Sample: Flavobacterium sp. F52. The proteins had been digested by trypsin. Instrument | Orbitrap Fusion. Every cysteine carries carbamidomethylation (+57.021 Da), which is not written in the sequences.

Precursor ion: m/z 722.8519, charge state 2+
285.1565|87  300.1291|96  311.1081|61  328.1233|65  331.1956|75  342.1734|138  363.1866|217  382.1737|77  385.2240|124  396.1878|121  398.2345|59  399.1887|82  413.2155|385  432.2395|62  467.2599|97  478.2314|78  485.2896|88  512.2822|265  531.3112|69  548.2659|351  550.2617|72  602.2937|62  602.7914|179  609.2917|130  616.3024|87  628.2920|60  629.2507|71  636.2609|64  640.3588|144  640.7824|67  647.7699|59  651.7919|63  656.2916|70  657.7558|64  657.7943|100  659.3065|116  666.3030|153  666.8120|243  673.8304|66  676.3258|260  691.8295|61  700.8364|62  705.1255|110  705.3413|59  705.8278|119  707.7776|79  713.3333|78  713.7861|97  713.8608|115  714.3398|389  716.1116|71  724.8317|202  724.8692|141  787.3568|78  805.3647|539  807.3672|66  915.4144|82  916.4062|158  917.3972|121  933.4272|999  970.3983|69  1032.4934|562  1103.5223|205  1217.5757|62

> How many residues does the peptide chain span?
The peptide has 13 residues.

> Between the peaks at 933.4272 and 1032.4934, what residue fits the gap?
A residue mass of 99.0684, that of valine (V), matches the observed gap of 99.0662.

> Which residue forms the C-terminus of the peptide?
It is lysine (K).

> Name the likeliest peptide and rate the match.
LNNAVQEQGQDTK (secure)

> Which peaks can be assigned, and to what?
933.43 [y8] | 1032.49 [y9] | 805.36 [y7] | 714.34 [prec-NH3(2+)] | 413.22 [b4] | 548.27 [y5] | 512.28 [b5] | 676.33 [y6] | 363.19 [y3] | 1103.52 [y10] | 916.41 [y8-NH3] | 666.30 [y12(2+)] | 342.17 [b3] | 609.29 [y11(2+)] | 396.19 [b4-NH3] | 659.31 [y6-NH3] | 657.79 [y12-NH3(2+)] | 300.13 [internal-NNA] | 285.16 [internal-NAV] | 915.41 [y8-H2O] | 787.36 [y7-H2O] | 1217.58 [y11]

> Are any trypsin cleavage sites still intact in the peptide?
There are none.

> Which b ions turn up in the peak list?
b3, b4 and b5.